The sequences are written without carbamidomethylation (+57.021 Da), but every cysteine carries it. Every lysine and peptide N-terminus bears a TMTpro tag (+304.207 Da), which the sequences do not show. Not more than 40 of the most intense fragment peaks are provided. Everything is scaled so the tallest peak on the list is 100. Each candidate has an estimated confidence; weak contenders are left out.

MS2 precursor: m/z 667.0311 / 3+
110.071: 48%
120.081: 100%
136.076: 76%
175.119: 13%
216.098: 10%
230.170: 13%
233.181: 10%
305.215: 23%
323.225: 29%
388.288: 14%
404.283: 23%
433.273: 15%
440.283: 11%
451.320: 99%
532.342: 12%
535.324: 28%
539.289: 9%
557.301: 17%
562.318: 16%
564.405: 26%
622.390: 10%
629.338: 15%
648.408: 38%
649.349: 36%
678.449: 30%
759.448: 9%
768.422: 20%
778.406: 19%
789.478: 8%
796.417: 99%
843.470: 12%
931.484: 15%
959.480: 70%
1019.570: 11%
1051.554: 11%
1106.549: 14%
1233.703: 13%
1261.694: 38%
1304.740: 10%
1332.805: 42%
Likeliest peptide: QESFYFSQNIK
Conf.: 0.99
Mods: only the fixed ones
Molecular formula: C80[13C]14H141N17[15N]4O26
Share of listed intensity explained: 61%
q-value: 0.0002
Protein match: DCC-interacting protein 13-beta (Appl2, B4F779)
Protein positions: 408-418
Protein's organism: Rattus norvegicus
Precursor neutral mass: 1998.071 Da
Ion assignments:
110.071: 48% ?
120.081: 100% Imm-F
136.076: 76% Imm-Y
175.119: 13% ?
216.098: 10% int. SQ
230.170: 13% ?
233.181: 10% ?
305.215: 23% intact tag
323.225: 29% ?
388.288: 14% ?
404.283: 23% ?
433.273: 15% b1
440.283: 11% ?
451.320: 99% y1
532.342: 12% ?
535.324: 28% ?
539.289: 9% ?
557.301: 17% ?
562.318: 16% b2
564.405: 26% y2
622.390: 10% ?
629.338: 15% ?
648.408: 38% ?
649.349: 36% b3
678.449: 30% y3
759.448: 9% ?
768.422: 20% a4
778.406: 19% b4-H2O
789.478: 8% y4-NH3
796.417: 99% b4
843.470: 12% ?
931.484: 15% a5
959.480: 70% b5
1019.570: 11% ?
1051.554: 11% ?
1106.549: 14% b6
1233.703: 13% ?
1261.694: 38% ?
1304.740: 10% ?
1332.805: 42% ?

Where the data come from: Sampled organism(s): Rattus norvegicus. The peptides result from digestion with trypsin. Acquisition was done on Q Exactive HF.